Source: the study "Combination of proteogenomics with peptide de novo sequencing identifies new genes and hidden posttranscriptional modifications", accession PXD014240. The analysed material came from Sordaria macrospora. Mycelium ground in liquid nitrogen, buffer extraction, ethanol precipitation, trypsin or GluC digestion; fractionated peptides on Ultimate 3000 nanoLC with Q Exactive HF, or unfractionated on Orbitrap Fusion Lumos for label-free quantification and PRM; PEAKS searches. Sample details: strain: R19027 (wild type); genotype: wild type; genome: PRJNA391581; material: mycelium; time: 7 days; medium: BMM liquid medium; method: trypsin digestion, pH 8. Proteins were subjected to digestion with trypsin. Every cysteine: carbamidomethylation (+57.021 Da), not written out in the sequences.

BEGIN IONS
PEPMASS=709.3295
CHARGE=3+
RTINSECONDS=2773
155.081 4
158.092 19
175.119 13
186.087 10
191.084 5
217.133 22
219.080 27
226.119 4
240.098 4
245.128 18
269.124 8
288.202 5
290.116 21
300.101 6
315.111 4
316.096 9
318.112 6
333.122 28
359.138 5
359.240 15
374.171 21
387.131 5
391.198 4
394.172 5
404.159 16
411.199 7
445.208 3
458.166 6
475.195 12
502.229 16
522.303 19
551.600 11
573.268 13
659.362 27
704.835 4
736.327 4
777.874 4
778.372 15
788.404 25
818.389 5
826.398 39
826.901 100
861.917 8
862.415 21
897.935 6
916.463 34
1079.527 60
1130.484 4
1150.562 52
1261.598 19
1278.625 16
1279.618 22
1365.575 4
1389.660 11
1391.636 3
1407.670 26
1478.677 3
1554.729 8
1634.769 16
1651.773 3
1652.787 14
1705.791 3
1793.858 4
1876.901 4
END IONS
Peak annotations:
- 175.12: y1 +R
- 288.20: y2 +L
- 359.24: y3 +A
- 522.30: y4 +Y
- 659.36: y5 +H
- 788.40: y6 +E
- 916.46: y7 +Q
- 1079.53: y8 +Y
- 1150.56: y9 +A
- 1278.63: y10 +Q
- 1407.67: y11 +E
- 1554.73: y12 +F
- 777.87: y12(2+)
- 1651.77: y13 +P
- 826.40: y13(2+)
- 861.92: y14(2+) +A
- 1793.86: y15 +A
- 186.09: b2 +NA
- 333.12: b3 +M[Oxidation]
- 404.16: b4 +A
- 475.20: b5 +A
- 1261.60: y10-17
- 1389.66: y11-18
- 1634.77: y13-17
- 1705.79: y14-17
- 1876.90: y16-64
- 269.12: b3-64
- 315.11: b3-18
- 316.10: b3-17
- 387.13: b4-17
- 411.20: b5-64
- 458.17: b5-17
- 158.09: a2
- 191.08: internal AM[Oxidation]-28
- 217.13: internal PF-28
- 219.08: internal AM[Oxidation]
- 245.13: internal PF
- 290.12: internal AM[Oxidation]A
- 374.17: internal PFE
- 445.21: internal APFE
- 502.23: internal PFEQ
- 573.27: internal PFEQA
- 736.33: internal PFEQAY
- 1279.62: y10 iso1
Leading candidate: NAM[Oxidation]AAPFEQAYQEHYALR
Estimated confidence: confident, 99%
Mods: oxidation on M3
Elemental formula: C94H136N26O29S
Calculated mass: 2124.9687 Da
Precursor mass error: -1.0 ppm
Matched intensity: 76%
Bonds covered: 16 of 17
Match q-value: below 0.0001
Source protein: Arp2/3 complex 34 kDa subunit (SMACR_00432, A0A8S8ZUI1)
Species: Sordaria macrospora
Observed mass: 2124.967 Da